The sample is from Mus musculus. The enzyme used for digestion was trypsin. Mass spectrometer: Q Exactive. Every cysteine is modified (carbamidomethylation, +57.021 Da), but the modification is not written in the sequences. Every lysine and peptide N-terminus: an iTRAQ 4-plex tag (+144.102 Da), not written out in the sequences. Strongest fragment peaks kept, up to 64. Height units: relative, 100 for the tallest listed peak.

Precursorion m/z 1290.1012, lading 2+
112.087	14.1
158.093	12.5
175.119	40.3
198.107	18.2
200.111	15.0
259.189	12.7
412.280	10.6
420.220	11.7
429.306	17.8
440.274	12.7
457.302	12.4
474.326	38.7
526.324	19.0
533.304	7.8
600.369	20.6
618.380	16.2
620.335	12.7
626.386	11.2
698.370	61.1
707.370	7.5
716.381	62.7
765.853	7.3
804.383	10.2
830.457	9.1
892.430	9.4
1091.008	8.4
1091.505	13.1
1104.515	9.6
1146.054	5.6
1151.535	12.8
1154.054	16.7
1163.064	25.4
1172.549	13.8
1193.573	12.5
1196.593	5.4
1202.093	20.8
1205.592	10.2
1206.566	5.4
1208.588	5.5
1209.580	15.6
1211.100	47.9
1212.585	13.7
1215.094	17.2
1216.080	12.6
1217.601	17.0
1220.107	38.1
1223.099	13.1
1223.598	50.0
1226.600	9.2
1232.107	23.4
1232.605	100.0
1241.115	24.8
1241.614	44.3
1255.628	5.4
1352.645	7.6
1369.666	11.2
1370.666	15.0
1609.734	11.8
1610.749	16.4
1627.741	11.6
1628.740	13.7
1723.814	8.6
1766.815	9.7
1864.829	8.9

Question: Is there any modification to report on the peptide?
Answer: Yes (phosphorylation on S4).

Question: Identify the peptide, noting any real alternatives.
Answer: RGVS(ph)GDREENSFSLNSSISSAR
Confidence: 0.99

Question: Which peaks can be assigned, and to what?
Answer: 698.370 (b6-H3PO4); 1241.614 (precursor-H3PO4^2 13C); 175.119 (y1); 1241.115 (precursor-H3PO4^2); 526.324 (b4-H3PO4); 429.306 (a3); 1154.054 (b21-H3PO4^2); 1610.749 (y15-H2O 13C); 1370.666 (y13 13C); 112.087 (Imm-R-NH3); 1628.740 (y15 13C); 1091.505 (y21-H3PO4^2 13C); 620.335 (y6); 440.274 (b3-NH3); 158.093 (y1-NH3); 457.302 (b3); 1609.734 (y15-H2O); 420.220 (y4); 1627.741 (y15); 1369.666 (y13); 804.383 (y8-NH3); 1766.815 (y16-NH3); 892.430 (y16^2); 1226.600 (b10-H3PO4); 1091.008 (y21-H3PO4^2); 533.304 (y5); 1352.645 (y13-NH3); 707.370 (y7); 1255.628 (y12)

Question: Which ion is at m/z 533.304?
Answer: m/z 533.304 is assigned as y5, that is, the last 5 residues (ISSAR), charge 1+.

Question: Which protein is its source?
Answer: Microtubule-associated protein 2 (Map2, P20357), residues 1557 to 1578.

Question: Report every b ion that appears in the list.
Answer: b3.

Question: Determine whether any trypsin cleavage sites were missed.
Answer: Yes; the enzyme missed 2, after R1 and R7.